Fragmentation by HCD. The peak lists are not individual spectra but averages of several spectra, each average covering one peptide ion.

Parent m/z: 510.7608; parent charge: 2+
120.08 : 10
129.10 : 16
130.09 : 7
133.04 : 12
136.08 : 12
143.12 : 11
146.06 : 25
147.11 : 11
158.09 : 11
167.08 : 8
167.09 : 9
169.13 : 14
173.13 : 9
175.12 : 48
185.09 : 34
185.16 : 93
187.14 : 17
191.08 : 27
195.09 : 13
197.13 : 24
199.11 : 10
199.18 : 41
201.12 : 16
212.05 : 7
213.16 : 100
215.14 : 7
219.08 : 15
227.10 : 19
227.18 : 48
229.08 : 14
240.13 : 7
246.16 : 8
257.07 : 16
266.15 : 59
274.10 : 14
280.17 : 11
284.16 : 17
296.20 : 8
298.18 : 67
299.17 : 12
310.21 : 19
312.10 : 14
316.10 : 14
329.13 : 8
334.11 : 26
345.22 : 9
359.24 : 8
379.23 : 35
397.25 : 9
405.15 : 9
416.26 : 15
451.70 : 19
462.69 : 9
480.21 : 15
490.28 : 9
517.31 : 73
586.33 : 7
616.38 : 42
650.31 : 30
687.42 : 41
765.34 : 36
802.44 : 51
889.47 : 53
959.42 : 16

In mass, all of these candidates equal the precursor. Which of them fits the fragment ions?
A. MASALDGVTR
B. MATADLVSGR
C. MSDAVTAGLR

Candidate C. The b and y ions that match come to 2 for A, 2 for B and 11 for C.

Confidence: high, 99%
Ions assigned: 158.09 -> y1-NH3 | 175.12 -> y1 | 191.08 -> a2 | 219.08 -> b2 | 274.10 -> internal SDA | 316.10 -> b3-H2O | 334.11 -> b3 | 345.22 -> y3 | 405.15 -> b4 | 416.26 -> y4 | 517.31 -> y5 | 616.38 -> y6 | 687.42 -> y7 | 802.44 -> y8 | 889.47 -> y9